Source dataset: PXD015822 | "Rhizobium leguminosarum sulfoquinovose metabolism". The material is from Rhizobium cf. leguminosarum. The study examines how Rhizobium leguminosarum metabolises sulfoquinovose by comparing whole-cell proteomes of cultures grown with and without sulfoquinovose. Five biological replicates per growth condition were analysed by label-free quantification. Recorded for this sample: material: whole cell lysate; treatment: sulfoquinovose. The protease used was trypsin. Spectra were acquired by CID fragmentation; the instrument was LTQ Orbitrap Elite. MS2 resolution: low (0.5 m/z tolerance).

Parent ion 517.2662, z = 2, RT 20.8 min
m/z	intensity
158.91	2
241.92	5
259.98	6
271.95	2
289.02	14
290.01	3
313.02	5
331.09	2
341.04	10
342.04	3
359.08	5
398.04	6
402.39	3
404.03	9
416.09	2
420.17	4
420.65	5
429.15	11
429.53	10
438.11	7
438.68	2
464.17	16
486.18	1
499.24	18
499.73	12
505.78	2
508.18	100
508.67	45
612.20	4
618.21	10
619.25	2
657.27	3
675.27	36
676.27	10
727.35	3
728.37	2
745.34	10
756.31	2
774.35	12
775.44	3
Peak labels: y(2) +NR = 289.02, y(3) +D = 404.03, y(5) +TI = 618.21, y(6) +G = 675.27, y(7) +V = 774.35, y(8)(2+) +T = 438.11, b(3) +TGT = 259.98, b(4) +V = 359.08, b(5) +G = 416.09, b(8) +TID = 745.34, y(6)-H2O = 657.27, y(7)-H2O = 756.31, y(8)-H2O(2+) = 429.15, b(3)-H2O = 241.92, b(4)-H2O = 341.04, b(5)-H2O = 398.04, b(7)-H2O = 612.20, b(8)-H2O = 727.35, a(4) = 331.09, b(6)-H2O or y(4)-H2O = 499.24, prec-H2O(2+) = 508.18, y(5) isotope = 619.25, y(6) isotope = 676.27, b(8)-H2O isotope = 728.37, y(7) isotope = 775.44
ID: TGTVGTIDNR
Assignment confidence: very high
Modified residues: none; Molecular formula: C41H72N14O17; Calculated monoisotopic mass: 1032.5200 Da; Share of listed intensity explained: 72%; Measured neutral mass: 1032.518 Da